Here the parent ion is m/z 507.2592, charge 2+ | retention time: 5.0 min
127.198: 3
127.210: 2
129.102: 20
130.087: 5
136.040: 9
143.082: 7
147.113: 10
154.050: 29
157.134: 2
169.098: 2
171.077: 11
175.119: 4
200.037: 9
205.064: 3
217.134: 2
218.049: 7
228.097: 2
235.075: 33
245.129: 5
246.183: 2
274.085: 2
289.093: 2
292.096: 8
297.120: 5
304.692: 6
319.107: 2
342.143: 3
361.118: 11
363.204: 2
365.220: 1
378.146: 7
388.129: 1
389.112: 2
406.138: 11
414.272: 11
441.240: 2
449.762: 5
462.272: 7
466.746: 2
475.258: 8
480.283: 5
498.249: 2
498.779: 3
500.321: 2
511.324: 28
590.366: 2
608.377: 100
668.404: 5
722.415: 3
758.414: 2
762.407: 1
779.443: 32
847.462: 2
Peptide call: SM(ox)GNPPPAVK
How sure: 99%
Calculated monoisotopic mass: 1012.5012 Da; Intensity explained: 72%; Backbone bonds with an ion: 7 of 9; Protein match: Dynein heavy chain, cytoplasmic (Dync1h1, A0A2B4SQK7); Organism: Stylophora pistillata
Interpreted peaks: 129.102 [y1-H2O], 130.087 [y1-NH3], 147.113 [y1], 169.098 [int PA], 171.077 [b2-CH4SO], 205.064 [int M(ox)G], 228.097 [b3-CH4SO], 235.075 [b2], 246.183 [y2], 274.085 [b3-H2O], 292.096 [b3], 304.692 [y6^2+], 319.107 [int M(ox)GN], 342.143 [b4-CH4SO], 363.204 [int PPPA], 365.220 [int PPAV], 378.146 [a4], 388.129 [b4-H2O], 389.112 [b4-NH3], 406.138 [b4], 414.272 [y4], 462.272 [int PPPAV], 475.258 [parent-CH4SO^2+], 498.249 [parent-H2O^2+], 511.324 [y5], 608.377 [y6], 722.415 [y7], 762.407 [y8-NH3], 779.443 [y8]

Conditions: The analysed material came from Stylophora pistillata. Digestion: trypsin. The experiment used HCD for fragmentation.